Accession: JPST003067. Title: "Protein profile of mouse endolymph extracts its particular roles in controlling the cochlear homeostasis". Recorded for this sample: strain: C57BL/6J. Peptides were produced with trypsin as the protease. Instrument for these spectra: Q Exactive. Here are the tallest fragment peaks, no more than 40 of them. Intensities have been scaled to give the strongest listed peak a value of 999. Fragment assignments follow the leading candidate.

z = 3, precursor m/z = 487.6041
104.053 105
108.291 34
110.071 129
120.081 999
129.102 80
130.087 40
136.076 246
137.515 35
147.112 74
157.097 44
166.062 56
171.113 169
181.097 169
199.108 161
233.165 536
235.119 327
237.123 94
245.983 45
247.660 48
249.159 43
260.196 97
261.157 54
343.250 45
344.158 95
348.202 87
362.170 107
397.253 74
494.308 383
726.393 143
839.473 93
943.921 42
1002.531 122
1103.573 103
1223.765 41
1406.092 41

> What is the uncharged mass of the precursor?
It is 1459.790 Da, since (m/z − 1.00728) × 3 gives that value.

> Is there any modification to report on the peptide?
None to report.

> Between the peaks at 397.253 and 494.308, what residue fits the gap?
The residue mass of proline (P) is 97.053, which matches the gap of 97.055.

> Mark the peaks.
147.112,y1
260.196,y2
397.253,y3
494.308,y4
247.660,y4++
726.393,y6
839.473,y7
1002.531,y8
1103.573,y9
261.157,b2
129.102,y1-H2O
130.087,y1-NH3
233.165,a2
171.113,int(PT-CO)
181.097,int(PT-H2O)
199.108,int(PT)
235.119,int(PH)
344.158,int(PTY-H2O)
348.202,int(PHI)
362.170,int(PTY)
104.053,imm M
110.071,imm H
120.081,imm F
136.076,imm Y

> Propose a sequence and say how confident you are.
FLPTYLTMPHIK (confidence 0.99)

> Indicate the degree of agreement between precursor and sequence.
Theoretical m/z = 487.6039, thus error = +0.5 ppm.

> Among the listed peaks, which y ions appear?
y1, y2, y3, y4, y6, y7, y8 and y9.

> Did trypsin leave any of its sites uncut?
None were missed.